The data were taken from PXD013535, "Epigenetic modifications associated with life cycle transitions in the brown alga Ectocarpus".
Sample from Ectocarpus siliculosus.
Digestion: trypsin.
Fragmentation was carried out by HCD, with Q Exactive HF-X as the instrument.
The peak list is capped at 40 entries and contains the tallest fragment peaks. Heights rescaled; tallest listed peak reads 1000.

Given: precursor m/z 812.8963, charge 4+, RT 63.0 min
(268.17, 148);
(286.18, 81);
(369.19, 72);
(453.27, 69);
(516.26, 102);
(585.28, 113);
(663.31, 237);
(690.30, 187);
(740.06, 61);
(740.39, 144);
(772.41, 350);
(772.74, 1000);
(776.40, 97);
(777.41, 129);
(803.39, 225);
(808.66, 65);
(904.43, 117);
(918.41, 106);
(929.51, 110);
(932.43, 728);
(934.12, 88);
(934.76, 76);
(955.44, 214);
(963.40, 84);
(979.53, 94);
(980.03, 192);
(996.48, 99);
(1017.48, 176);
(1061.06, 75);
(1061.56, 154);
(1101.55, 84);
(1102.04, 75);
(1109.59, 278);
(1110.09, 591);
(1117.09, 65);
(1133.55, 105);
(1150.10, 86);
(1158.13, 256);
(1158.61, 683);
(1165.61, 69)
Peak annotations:
663.31 y6
776.40 y7
1133.55 y10
955.44 y24+++
1017.48 y26+++
286.18 b3
268.17 b3-H2O
Assignment: VVSVPSM(ox)FRFDQQSAEYKEEVLPASC(cam)TK
Confidence: about even
Neutral mass: 3247.556 Da